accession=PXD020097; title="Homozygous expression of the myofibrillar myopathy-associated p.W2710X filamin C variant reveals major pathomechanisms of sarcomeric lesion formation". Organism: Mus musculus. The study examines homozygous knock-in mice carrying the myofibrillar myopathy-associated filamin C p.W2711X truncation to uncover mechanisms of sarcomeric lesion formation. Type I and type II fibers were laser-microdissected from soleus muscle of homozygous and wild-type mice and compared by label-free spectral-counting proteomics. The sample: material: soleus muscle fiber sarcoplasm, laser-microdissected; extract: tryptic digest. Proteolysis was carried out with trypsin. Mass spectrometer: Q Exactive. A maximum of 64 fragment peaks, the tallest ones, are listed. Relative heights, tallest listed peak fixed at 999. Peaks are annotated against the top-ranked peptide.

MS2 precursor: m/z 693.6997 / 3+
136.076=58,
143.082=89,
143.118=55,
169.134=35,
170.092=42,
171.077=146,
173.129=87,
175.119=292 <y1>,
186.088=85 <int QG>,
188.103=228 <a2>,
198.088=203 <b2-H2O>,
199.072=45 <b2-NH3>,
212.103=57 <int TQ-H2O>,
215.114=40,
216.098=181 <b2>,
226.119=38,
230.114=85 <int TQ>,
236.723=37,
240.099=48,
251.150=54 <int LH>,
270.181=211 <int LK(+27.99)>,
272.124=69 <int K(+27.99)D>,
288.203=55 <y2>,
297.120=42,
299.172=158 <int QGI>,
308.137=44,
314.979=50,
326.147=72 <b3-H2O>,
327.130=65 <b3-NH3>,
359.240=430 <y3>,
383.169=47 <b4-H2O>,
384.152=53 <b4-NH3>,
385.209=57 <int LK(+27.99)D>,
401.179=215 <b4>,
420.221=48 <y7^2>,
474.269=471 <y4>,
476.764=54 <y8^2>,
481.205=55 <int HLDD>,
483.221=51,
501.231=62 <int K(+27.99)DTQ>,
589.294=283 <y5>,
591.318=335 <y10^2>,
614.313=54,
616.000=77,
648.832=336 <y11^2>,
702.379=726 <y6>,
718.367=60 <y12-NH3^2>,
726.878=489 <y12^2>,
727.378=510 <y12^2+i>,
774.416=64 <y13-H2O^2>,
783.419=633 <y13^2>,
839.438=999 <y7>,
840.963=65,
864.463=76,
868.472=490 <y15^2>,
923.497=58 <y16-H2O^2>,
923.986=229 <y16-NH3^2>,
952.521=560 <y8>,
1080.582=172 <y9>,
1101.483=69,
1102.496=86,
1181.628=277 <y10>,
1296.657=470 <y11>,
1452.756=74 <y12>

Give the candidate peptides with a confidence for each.
NTQGILK(+27.99)DTQLHLDDALR
Estimated confidence: fairly confident, 90%
Alternatives: none found